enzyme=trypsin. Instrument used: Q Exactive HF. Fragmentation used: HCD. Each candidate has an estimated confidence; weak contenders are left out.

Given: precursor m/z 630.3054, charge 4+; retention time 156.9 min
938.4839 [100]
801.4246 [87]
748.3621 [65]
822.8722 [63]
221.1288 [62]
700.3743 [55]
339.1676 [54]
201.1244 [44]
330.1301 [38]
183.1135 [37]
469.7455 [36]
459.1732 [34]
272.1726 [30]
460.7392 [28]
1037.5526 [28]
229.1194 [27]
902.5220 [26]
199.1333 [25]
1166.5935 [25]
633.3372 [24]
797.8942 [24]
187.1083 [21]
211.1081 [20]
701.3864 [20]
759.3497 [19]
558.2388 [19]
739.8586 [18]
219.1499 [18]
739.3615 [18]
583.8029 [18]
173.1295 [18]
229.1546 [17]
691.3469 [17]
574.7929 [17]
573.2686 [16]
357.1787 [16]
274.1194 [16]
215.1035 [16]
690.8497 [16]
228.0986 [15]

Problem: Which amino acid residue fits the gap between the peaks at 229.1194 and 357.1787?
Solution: Measured gap 128.0593 versus residue mass 128.0586: a match to glutamine (Q).

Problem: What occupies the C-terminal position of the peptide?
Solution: Arginine [R].

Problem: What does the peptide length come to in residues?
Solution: The peptide is 21 residues long.

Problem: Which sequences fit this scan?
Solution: EVQFSWFVDDVEVHTAQTQPR [99%]

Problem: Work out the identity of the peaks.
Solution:
ion	m/z
internal VD-CO	187.1083
a2	201.1244
b2-H2O	211.1081
internal VD	215.1035
b2	229.1194
y2	272.1726
internal SW	274.1194
internal VDD	330.1301
b3-H2O	339.1676
b3	357.1787
internal DDVE	459.1732
y8-H2O++	460.7392
y8++	469.7455
b5-H2O	573.2686
y10-H2O++	574.7929
y10++	583.8029
y11++	633.3372
y12++	690.8497
y12++ iso1	691.3469
y6	700.3743
y13-H2O++	739.3615
y13-H2O++ iso1	739.8586
y13++	748.3621
b6-H2O	759.3497
y14++	797.8942
y7	801.4246
y8	938.4839
y9	1037.5526
y10	1166.5935

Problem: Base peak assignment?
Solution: The peak at m/z 938.4839 is the ion y8, which here means the last 8 residues (HTAQTQPR), charge 1+.

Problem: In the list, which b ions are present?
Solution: b2 and b3.